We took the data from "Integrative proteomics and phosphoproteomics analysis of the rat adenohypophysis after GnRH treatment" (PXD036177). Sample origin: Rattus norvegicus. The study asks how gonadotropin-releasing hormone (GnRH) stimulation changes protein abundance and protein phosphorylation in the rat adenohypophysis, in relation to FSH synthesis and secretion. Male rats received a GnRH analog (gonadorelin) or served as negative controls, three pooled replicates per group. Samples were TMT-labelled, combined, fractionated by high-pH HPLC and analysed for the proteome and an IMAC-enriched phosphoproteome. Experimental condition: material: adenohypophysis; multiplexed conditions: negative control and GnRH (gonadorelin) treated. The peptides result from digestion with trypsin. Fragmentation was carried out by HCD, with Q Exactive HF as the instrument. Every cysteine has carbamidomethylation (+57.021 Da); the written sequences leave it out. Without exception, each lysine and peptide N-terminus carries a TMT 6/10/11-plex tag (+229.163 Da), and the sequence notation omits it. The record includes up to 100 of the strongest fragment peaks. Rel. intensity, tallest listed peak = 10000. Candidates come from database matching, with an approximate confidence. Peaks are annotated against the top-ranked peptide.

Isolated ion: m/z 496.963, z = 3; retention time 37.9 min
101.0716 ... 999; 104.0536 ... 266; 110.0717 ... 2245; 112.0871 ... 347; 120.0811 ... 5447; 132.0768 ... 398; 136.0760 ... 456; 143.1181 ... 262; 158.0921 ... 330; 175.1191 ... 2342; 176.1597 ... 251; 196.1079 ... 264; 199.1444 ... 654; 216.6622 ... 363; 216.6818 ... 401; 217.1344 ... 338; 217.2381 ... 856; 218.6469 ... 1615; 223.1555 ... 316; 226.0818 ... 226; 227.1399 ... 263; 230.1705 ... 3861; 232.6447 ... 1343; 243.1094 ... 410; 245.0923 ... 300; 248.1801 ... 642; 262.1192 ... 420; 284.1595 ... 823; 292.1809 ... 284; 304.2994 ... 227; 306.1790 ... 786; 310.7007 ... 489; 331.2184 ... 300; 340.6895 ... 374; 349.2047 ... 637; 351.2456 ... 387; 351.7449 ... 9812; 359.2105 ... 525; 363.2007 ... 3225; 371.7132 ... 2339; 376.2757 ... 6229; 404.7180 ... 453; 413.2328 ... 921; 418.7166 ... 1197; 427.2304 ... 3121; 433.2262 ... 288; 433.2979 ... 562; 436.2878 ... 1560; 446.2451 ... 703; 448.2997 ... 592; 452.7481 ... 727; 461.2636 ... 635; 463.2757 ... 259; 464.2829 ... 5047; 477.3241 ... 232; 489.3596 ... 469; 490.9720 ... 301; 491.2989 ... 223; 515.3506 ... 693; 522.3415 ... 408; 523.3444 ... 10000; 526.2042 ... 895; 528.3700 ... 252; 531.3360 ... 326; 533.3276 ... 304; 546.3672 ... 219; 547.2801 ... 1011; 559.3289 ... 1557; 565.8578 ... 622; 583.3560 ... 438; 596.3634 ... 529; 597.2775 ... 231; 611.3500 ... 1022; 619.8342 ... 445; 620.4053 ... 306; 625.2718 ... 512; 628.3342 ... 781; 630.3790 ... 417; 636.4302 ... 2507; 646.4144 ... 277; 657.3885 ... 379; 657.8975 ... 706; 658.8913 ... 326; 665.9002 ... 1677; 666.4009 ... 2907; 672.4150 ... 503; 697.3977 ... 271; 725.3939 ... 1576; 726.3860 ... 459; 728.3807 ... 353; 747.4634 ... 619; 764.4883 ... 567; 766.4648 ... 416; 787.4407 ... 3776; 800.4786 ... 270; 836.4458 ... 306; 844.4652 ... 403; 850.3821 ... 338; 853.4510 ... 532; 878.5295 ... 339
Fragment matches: y1 (376.28); y2 (523.34); y3 (636.43); y4 (764.49); y5 (878.53); b2 (464.28); b2++ (232.64); b3 (611.35); b3++ (306.18); b4 (725.39); b4++ (363.20); b5 (853.45); b5++ (427.23); y4-NH3 (747.46); b5-NH3++ (418.72); a2 (436.29); a3 (583.36); a4 (697.40); int NQ (243.11); int FN (262.12); imm. Q (101.07); imm. H (110.07); imm. F (120.08); intact tag (230.17)
Sequence: PHFNQLFK
Match confidence: secure
Modified residues: only the fixed ones | Chemical formula: C66[13C]8H111N15[15N]2O15 | Theoretical neutral mass: 1487.8655 Da | Intensity explained: 49% | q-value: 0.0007 | Source protein: LIM domain and actin-binding protein 1 (Lima1, F1LR10) | Protein's organism: Rattus norvegicus